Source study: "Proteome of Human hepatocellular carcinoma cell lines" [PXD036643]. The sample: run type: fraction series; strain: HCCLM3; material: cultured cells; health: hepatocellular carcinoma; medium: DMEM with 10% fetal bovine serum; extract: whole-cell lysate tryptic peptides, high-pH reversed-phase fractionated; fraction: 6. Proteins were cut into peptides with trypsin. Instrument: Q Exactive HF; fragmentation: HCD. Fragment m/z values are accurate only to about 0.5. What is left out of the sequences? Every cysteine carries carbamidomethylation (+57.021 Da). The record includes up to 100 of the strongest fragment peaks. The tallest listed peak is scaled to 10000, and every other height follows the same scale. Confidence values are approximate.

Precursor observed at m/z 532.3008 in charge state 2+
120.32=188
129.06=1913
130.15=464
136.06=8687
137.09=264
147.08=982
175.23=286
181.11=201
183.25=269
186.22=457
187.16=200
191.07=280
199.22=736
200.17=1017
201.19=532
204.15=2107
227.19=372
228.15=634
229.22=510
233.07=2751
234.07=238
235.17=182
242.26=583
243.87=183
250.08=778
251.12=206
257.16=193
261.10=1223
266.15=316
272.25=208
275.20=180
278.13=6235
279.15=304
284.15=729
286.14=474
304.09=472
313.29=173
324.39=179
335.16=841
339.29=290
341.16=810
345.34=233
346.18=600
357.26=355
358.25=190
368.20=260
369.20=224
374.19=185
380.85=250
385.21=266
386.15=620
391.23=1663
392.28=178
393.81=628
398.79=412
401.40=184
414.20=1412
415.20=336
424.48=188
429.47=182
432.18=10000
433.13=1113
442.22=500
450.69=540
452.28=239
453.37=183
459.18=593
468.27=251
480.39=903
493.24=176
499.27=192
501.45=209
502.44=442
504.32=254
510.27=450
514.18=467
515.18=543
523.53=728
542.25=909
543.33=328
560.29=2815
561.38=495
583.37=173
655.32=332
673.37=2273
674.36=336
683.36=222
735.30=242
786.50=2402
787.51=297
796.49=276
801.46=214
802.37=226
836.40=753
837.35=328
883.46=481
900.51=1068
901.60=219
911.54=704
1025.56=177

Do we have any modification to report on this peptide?
Negative.

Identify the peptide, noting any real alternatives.
YNLLKPMGK
Confidence in the match: 0.99

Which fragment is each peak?
ion	m/z
y1-H2O	129.06
y1	147.08
y2	204.15
a2	250.08
b2-NH3	261.10
b2	278.13
y3	335.16
b3-NH3	374.19
b3	391.23
b3 iso1	392.28
y4-H2O	414.20
y4	432.18
y4 iso1	433.13
b4	504.32
y5-H2O	542.25
y5	560.29
y5 iso1	561.38
y6	673.37
y6 iso1	674.36
y7	786.50
y7 iso1	787.51
y8-NH3	883.46
y8	900.51
y8 iso1	901.60

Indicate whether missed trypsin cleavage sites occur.
Count: 0.

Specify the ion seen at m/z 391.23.
At m/z 391.23: b3, corresponding to the first 3 residues (YNL), charge 1+.

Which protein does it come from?
Synaptic vesicle membrane protein VAT-1 homolog (VAT1, Q99536), residues 273 to 281.